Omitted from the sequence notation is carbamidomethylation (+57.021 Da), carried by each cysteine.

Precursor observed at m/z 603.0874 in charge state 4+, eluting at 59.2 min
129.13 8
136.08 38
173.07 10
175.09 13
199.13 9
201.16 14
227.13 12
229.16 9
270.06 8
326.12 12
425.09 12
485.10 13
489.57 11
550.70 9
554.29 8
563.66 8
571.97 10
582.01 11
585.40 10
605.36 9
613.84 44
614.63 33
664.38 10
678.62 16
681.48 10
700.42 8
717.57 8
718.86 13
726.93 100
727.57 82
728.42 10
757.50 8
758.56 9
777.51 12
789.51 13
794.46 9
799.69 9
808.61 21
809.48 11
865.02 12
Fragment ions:
  175.09 y1
  613.84 y11 2+
  678.62 y12 2+
  726.93 y13 2+
  485.10 y13 3+
  808.61 y14 2+
  865.02 y15 2+
  129.13 b2 2+
  794.46 b7
  757.50 y7-H2O
  664.38 b6-NH3
  777.51 b7-NH3
  326.12 a3
  554.29 a5
  229.16 a2 or y2-NH3
  681.48 b6 or b12-H2O 2+
  136.08 Imm-Y
Call: QKPDIVLYPEPVRVLEGETAR
Chance of being right: 90%
Modified residues: none; Calculated monoisotopic mass: 2408.3064 Da; Precursor mass error: +5.9 ppm; Intensity explained: 51%; Bond coverage: 7 of 20; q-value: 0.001; Species: Homo sapiens; Observed mass: 2408.320 Da; Order not fixed by the main ion series: Q1-K2, P3-V6, P11-A20

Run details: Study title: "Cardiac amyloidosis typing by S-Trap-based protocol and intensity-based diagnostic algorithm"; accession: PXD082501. The sample was taken from Homo sapiens. Sample details: material: endomyocardial biopsy, amyloid-rich microdissected area; clinical group: cardiac amyloidosis; extract: S-Trap tryptic digest. The peptides result from digestion with trypsin. Data were collected with HCD fragmentation on Orbitrap Fusion. Fragment tolerance: 0.5 m/z.